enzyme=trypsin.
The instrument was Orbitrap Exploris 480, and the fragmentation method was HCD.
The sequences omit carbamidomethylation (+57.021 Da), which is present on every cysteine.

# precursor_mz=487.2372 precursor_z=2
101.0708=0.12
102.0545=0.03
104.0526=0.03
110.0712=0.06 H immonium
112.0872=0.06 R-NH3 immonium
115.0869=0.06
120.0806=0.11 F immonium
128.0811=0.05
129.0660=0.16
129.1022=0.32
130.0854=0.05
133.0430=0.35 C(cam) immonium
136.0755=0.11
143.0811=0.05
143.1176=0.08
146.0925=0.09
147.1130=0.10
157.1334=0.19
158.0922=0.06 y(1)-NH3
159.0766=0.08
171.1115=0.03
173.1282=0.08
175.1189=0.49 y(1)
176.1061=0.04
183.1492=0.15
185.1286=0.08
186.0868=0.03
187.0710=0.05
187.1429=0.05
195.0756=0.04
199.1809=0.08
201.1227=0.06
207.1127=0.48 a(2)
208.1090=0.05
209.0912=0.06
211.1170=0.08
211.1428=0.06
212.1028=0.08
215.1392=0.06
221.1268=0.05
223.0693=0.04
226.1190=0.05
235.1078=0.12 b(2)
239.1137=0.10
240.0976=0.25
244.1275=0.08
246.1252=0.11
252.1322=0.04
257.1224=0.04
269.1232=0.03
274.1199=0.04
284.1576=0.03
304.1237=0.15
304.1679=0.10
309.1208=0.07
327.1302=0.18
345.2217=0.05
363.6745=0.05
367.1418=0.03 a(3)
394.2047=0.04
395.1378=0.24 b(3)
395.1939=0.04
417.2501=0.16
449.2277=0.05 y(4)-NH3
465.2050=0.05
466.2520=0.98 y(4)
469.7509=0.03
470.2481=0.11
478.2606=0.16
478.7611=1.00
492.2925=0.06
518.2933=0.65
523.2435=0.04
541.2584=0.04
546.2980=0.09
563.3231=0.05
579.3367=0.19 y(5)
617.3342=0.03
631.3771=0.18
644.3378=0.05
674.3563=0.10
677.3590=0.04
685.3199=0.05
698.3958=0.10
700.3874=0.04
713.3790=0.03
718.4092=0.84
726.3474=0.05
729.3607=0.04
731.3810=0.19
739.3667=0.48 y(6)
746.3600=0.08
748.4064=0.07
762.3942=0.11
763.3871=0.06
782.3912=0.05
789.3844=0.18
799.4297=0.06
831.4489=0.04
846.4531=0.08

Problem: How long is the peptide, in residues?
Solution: Number of residues: 8.

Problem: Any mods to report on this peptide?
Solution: No, nothing to report.

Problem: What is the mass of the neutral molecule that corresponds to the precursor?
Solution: 972.460 Da, found by subtracting 1.00728 from the m/z and multiplying the difference by 2.

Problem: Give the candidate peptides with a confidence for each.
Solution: SFCIPGHR (90%)

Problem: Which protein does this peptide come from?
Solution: aspartate transaminase (pRL100365, Q1M7E1, Rhizobium johnstonii), residues 242 to 249; the same sequence is also encoded elsewhere (other genes: 16).